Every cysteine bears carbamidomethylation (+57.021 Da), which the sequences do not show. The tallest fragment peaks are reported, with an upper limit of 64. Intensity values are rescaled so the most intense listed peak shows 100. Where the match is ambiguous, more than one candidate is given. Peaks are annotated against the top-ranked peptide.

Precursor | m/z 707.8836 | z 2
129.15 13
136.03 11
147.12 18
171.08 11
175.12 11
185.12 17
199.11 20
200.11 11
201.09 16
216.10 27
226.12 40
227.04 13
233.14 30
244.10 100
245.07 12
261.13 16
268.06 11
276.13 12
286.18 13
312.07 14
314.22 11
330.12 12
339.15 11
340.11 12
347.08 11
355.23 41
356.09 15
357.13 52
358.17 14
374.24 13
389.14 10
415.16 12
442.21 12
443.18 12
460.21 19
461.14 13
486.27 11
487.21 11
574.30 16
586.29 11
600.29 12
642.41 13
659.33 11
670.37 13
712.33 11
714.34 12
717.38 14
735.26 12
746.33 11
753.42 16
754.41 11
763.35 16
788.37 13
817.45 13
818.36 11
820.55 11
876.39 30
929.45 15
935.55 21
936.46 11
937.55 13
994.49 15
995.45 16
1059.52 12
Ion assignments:
147.12 y1 +K
486.27 y4 +LEP
670.37 y6 +AL
817.45 y7 +M(ox)
586.29 y10++ +ILQ
357.13 b3 +NEI
929.45 b8
355.23 y3-H2O
339.15 b3-H2O
340.11 b3-NH3
216.10 a2
442.21 a4
717.38 a6
226.12 y2-H2O or b2-H2O
244.10 b2 or y2
358.17 b3 M+1
Peptide: NEILQM(ox)ALLEPK, confident
Mods: oxidation on M6 | Molecular formula: C62H107N15O20S | Precursor error: -0.8 ppm | Bonds covered: 6 of 11 | Protein: FeS assembly ATPase SufC (Tery_4356, Q10WM6) | Protein's organism: Trichodesmium erythraeum | Neutral mass: 1413.753 Da | Order taken from the database: N1-E2, L4-Q5, A7-L8, L9-P11

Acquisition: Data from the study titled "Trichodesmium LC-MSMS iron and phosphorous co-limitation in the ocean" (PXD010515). The analysed material came from Trichodesmium erythraeum IMS101. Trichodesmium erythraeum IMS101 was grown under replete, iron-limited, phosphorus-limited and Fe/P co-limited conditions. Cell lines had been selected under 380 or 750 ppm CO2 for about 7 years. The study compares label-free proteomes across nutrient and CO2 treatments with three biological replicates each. Protease: trypsin. Acquisition was done on Orbitrap Fusion. The fragment scans are low resolution (about ±0.5 m/z).